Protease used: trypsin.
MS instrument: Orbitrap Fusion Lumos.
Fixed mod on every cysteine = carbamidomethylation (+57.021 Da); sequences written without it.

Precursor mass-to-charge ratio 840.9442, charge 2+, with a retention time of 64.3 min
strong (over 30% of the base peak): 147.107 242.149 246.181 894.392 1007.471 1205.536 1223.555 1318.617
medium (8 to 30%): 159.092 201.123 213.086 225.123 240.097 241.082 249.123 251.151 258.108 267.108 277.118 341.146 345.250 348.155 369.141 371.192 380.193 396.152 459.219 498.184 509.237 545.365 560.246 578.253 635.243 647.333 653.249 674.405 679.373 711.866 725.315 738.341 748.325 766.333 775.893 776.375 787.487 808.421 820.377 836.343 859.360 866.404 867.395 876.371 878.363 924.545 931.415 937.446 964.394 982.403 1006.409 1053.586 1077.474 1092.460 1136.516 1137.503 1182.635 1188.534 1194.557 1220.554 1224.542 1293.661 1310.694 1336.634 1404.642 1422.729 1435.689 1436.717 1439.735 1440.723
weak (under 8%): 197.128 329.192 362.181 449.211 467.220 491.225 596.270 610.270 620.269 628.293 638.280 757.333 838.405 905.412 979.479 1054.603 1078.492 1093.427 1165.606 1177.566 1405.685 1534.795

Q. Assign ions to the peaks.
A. y2 +VK at 246.181, y3 +V at 345.250, y5 +SL at 545.365, y6 +E at 674.405, y7 +I at 787.487, y8 +H at 924.545, y9 +E at 1053.586, y10 +E at 1182.635, y11 +Q at 1310.694, y12 +E at 1439.735, b2 +LQ at 242.149, b3 +E at 371.192, b5 +QE at 628.293, b6 +E at 757.333, b7 +H at 894.392, b8 +I at 1007.471, b9 +E at 1136.516, b10 +S at 1223.555, b11 +L at 1336.634, b12 +V at 1435.689, y10-NH3 at 1165.606, y11-NH3 at 1293.661, y11-NH3++ at 647.333, y12-NH3++ at 711.866, y13-NH3++ at 775.893, b2-NH3 at 225.123, b7-H2O at 876.371, b9-NH3++ at 560.246, b10-H2O at 1205.536, b11-H2O at 1318.617, a7 at 866.404, a8 at 979.479, int(SL) at 201.123, int(QE-H2O) at 240.097, int(HI) at 251.151, int(QE) at 258.108, int(EH) at 267.108, int(EHI-H2O) at 362.181, int(EHI) at 380.193, int(EEH) at 396.152, int(HIES) at 467.220, int(EEHI) at 509.237

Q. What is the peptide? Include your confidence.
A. {"LQEQEEHIESLVVK": "99%"}

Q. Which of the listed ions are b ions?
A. b2, b3, b5, b6, b7, b8, b9, b10, b11 and b12.